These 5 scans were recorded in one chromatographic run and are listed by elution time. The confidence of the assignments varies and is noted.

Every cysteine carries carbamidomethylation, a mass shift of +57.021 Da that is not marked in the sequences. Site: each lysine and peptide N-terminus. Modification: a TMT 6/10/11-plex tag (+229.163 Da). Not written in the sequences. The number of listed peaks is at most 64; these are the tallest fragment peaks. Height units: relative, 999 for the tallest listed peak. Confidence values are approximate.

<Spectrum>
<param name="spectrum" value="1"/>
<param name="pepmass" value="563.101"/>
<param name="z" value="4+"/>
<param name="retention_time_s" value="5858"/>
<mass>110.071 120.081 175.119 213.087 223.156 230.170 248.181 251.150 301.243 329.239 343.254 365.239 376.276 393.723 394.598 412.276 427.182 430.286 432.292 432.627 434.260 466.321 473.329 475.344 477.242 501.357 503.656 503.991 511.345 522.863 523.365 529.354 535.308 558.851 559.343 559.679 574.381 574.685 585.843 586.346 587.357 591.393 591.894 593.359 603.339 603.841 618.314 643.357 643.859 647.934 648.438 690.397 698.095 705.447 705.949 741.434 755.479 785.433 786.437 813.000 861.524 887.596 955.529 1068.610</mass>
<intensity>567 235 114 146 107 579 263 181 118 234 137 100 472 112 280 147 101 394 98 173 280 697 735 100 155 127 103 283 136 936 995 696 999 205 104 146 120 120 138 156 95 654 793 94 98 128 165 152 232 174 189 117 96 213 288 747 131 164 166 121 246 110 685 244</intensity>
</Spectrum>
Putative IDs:
  VTVPDVDLHLKTPK [very strong]
Modified residues: only the fixed ones | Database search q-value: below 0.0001
What each peak is:
110.071: immonium H
213.087: internal PD
223.156: internal LH-28
230.170: cleaved tag
251.150: internal LH
301.243: a1
329.239: b1
376.276: y1
394.598: y6^3
412.276: b2-18
427.182: internal PDVD
430.286: b2
432.292: y7^3
466.321: y4^2
473.329: y2
501.357: a3
503.656: y9^3
511.345: b3-18
522.863: y5^2
523.365: y5^2 M+1
529.354: b3
558.851: prec-17^4
559.343: b11^3
559.679: b11^3 M+1
574.381: y3
591.393: y6^2
591.894: y6^2 M+1
603.339: b9^2
603.841: b9^2 M+1
647.934: y7^2
648.438: y7^2 M+1
705.447: y8^2
705.949: y8^2 M+1
741.434: b5
955.529: b7
1068.610: b8

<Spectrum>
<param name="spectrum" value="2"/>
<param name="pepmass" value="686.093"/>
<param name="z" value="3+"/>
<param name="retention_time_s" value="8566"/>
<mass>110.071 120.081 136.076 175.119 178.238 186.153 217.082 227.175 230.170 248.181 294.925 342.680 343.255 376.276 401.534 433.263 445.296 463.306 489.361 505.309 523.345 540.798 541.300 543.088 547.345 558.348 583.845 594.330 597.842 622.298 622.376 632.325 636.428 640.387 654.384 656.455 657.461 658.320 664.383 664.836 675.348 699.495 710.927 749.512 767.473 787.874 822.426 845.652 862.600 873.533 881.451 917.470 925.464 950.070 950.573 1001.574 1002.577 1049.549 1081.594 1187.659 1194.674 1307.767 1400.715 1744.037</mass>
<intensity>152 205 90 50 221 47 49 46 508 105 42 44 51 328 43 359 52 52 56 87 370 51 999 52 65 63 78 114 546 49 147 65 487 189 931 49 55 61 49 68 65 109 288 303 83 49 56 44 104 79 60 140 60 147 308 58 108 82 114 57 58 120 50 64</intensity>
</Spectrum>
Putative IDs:
  YKDTDLLILFK [very strong]
Modified residues: only the fixed ones | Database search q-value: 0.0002
What each peak is:
120.081: immonium F
136.076: immonium Y
217.082: internal DT
227.175: internal LL
230.170: cleaved tag
376.276: y1
433.263: b3^2
523.345: y2
541.300: b5^2
597.842: b6^2
636.428: y3
654.384: b7^2
710.927: b8^2
749.512: y4
767.473: b9^2
862.600: y5
1081.594: b5
1194.674: b6
1307.767: b7

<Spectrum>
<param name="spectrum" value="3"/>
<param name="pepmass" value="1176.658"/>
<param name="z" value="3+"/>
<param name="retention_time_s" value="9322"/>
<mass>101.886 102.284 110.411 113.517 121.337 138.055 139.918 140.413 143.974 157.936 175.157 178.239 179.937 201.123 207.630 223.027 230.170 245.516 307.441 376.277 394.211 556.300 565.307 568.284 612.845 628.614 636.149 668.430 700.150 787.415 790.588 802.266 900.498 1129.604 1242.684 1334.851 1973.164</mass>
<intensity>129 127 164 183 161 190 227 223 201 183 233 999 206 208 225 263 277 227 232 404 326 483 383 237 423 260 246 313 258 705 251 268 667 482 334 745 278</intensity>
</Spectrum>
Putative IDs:
  LSENNIQTIFAVTEEFQPVYKELK [strong]
Modified residues: only the fixed ones | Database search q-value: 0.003
What each peak is:
230.170: cleaved tag
376.277: y1
787.415: b5
900.498: b6
1129.604: b8
1242.684: b9
1334.851: y7

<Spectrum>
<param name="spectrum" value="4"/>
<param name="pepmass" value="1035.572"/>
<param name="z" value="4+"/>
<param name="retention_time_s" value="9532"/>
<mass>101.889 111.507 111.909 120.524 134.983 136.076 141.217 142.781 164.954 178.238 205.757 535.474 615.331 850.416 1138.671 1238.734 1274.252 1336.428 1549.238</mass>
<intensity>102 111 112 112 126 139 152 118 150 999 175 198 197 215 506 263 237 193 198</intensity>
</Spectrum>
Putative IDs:
  QAADM[+15.9949]ILLDDNFASIVTGVEEGRLIFDNLKK [weak]
What each peak is:
615.331: b4
1138.671: y16^2
1238.734: y18^2
1274.252: y19^2

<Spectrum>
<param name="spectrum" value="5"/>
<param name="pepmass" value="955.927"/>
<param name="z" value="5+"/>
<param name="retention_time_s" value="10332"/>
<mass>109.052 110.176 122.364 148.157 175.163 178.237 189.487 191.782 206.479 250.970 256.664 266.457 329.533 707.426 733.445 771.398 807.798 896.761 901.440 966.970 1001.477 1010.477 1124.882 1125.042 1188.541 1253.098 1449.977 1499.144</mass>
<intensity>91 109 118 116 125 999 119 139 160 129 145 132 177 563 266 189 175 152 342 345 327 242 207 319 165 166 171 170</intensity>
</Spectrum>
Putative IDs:
  QFAAIHAEAPEFMEMSVEQEILVTGIKVVDLLAPYAK [weak]
What each peak is:
707.426: y4
771.398: b12^2
901.440: b14^2
1001.477: b16-18^2
1010.477: b16^2

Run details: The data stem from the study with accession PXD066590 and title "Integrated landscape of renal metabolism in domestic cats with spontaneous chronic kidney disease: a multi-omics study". Derived from Felis catus. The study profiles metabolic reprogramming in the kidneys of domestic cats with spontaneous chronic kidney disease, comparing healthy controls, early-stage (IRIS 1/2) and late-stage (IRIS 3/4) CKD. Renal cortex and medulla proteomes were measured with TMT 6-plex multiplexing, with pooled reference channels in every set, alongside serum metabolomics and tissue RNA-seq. Sample details: material: kidney medulla. Protein cleavage by trypsin. Instrument used: Orbitrap Fusion Lumos.